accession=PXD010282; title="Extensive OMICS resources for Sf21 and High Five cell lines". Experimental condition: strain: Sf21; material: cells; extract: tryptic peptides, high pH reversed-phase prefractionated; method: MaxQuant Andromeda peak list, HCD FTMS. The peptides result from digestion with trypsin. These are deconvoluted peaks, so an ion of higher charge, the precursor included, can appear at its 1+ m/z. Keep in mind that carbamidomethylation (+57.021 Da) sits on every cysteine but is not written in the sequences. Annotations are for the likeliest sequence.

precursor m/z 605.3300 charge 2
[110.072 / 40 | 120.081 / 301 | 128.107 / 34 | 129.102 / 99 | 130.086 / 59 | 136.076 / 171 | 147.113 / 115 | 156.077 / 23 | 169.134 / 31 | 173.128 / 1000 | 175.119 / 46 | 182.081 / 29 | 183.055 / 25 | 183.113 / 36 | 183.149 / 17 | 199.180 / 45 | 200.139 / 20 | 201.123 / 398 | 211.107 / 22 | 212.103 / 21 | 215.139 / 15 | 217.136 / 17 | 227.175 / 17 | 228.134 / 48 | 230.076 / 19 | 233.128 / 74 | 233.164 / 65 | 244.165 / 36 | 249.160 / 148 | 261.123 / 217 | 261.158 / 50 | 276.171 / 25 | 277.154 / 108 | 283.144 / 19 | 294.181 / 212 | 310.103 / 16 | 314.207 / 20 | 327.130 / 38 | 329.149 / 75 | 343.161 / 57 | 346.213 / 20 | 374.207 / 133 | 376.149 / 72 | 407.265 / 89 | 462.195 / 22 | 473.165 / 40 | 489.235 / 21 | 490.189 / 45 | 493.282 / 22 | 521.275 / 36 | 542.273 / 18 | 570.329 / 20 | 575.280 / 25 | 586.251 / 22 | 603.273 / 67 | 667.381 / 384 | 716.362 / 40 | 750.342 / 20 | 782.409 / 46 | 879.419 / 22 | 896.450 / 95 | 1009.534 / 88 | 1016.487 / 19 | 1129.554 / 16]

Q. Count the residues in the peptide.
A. Length: 10 residues.

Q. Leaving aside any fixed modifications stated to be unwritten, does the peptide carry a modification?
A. No, none.

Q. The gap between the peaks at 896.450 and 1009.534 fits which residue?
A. The gap equals 113.084 and corresponds to leucine or isoleucine (L/I), which has a residue mass of 113.084.

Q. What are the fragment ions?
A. 147.113 y1 +K | 294.181 y2 +F | 407.265 y3 +I | 570.329 y4 +Y | 667.381 y5 +P | 782.409 y6 +D | 896.450 y7 +N | 1009.534 y8 +L | 201.123 b2 +SL | 314.207 b3 +L | 129.102 y1-H2O | 130.086 y1-NH3 | 276.171 y2-H2O | 277.154 y2-NH3 | 879.419 y7-NH3 | 183.113 b2-H2O | 173.128 a2 | 199.180 LL-CO internal | 200.139 LN-CO internal | 227.175 LL internal | 228.134 LN internal | 230.076 ND internal | 233.128 PY-CO internal | 233.164 IF-CO internal | 261.123 PY internal | 261.158 IF internal | 327.130 NDP internal | 343.161 LND internal | 374.207 PYI internal | 376.149 DPY internal | 489.235 DPYI internal | 521.275 PYIF internal | 120.081 F immonium | 136.076 Y immonium

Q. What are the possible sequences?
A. SLLNDPYIFK
Confidence in the match: confident
Runners-up: none

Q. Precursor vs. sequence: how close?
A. The calculated value is m/z 605.3293, and the resulting error is +1.1 ppm.

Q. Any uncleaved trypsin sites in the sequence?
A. It has none.